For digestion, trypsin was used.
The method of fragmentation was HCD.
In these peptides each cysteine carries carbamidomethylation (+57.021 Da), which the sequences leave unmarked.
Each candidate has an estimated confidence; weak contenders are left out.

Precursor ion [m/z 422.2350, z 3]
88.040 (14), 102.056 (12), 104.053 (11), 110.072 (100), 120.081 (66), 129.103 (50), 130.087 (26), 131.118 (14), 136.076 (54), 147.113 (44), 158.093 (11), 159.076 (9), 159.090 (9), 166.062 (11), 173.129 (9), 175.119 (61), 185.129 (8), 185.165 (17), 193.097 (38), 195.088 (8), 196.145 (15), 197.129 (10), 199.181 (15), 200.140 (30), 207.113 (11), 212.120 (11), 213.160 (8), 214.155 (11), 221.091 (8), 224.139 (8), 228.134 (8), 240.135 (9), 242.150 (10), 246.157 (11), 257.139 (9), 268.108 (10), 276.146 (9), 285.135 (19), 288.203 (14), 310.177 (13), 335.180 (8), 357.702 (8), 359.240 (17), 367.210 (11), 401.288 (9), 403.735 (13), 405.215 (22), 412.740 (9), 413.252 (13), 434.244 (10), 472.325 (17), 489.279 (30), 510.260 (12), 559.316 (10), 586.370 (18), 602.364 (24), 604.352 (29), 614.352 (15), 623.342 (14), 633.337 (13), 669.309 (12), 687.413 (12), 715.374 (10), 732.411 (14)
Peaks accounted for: 110.07 imm H | 120.08 imm F | 175.12 y1 | 285.14 b2 | 586.37 y5 | 359.24 y3 | 472.33 y4 | 403.74 y7-18^2+ | 687.41 y6 | 246.16 y2 | 158.09 y1-17 | 559.32 y10^2+ | 412.74 y7^2+ | 257.14 a2
Candidate: FHGVHTNILAR
Certainty: 99%
Modified residues: none
Formula: C57H89N19O14
Calculated monoisotopic mass: 1263.6836 Da
Precursor error: -0.4 ppm
Share of listed intensity explained: 32%
Bonds covered: 9 of 10
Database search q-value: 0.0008
Measured neutral mass: 1263.683 Da
Order not shown by the fragments: G3-V4